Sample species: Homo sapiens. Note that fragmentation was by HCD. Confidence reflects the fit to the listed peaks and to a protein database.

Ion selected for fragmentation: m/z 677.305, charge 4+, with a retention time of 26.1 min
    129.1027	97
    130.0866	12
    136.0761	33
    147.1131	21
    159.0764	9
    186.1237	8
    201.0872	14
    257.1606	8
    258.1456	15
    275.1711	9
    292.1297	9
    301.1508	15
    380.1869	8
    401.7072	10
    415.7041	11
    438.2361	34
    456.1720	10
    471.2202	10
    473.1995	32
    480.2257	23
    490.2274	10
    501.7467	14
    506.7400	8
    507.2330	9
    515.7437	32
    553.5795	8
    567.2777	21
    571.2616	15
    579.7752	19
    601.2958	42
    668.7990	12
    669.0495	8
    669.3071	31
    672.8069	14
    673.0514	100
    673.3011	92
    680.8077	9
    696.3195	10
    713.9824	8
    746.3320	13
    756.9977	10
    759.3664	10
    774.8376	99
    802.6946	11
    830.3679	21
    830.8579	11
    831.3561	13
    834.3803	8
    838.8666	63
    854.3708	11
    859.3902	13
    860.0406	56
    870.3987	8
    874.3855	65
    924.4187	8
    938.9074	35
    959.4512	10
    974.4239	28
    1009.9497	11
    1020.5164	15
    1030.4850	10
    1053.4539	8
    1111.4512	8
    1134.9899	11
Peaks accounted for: 673.0514 parent-NH3++++, 774.8376 y12++, 129.1027 y1-H2O, 673.3011 parent-NH3++++ isotope, 874.3855 y14++, 838.8666 y13++, 860.0406 y23+++, 601.2958 b6, 938.9074 y15++, 438.2361 y3, 136.0761 imm. Y, 515.7437 b11++, 473.1995 b5, 974.4239 y16++, 480.2257 b10++, 567.2777 y4, 147.1131 y1, 579.7752 b12++, 301.1508 b3, 571.2616 b12-NH3++, 258.1456 y2-NH3, 672.8069 parent-H2O++++, 201.0872 AE internal, 859.3902 y6, 746.3320 y11++, 130.0866 y1-NH3, 802.6946 y21+++, 415.7041 b9++, 1009.9497 y17++, 1134.9899 b21++, 456.1720 b5-NH3, 471.2202 b10-H2O++, 696.3195 y5, 756.9977 b21+++, 759.3664 b8, 1030.4850 b11, 959.4512 b10, 292.1297 YQ internal, 159.0764 SA internal, 507.2330 b11-NH3++, 680.8077 y10++, 275.1711 y2, 713.9824 b20+++, 1053.4539 y18++, 506.7400 b11-H2O++, 924.4187 b18++, 186.1237 b2, 380.1869 b8++, 257.1606 y2-H2O
ID: KGDGDKSAAEAQGMSREEYEEYQK
Match confidence: firm, 99%
Modifications: none; Formula: C111H172N32O45S; Monoisotopic mass: 2705.1875 Da; Cleavages seen: 19 of 23; From protein: Complexin-3 (CPLX3, Q8WVH0); Location: 26-49; Measured neutral mass: 2705.191 Da; Order taken from the database: G4-D5, S15-E18